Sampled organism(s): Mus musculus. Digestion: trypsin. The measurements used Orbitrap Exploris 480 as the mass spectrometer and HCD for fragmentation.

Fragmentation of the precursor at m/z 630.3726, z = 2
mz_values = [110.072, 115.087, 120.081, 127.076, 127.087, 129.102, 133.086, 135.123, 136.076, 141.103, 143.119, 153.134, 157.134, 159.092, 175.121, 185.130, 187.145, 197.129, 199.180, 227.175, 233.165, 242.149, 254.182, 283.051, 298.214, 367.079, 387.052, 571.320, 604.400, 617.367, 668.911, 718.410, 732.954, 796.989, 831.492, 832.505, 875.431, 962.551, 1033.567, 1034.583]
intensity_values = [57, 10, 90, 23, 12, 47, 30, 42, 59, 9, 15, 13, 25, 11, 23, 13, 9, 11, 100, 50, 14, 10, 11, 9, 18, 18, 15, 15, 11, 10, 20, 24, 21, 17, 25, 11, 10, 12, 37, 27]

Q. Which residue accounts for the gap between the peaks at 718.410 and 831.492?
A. gap=113.082; residue=leucine or isoleucine (L/I); residue mass=113.084

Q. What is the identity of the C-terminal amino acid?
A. Lysine, written K.

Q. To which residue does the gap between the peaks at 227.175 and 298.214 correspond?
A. The interval measures 71.039 and matches alanine (A), residue mass 71.037.

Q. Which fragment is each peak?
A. y1 at 153.134, y2 at 254.182, y5 at 617.367, y6 at 718.410, y7 at 831.492, y8 at 962.551, y9 at 1033.567, b2 at 227.175, b3 at 298.214, y1-H2O at 135.123, a2 at 199.180, imm. Y at 136.076

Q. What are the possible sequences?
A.
1. LLAMLTTYVTK[Label:13C(6)] | 0.99

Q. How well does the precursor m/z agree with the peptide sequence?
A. Compared with the calculated m/z (630.3724), the error amounts to +0.3 ppm.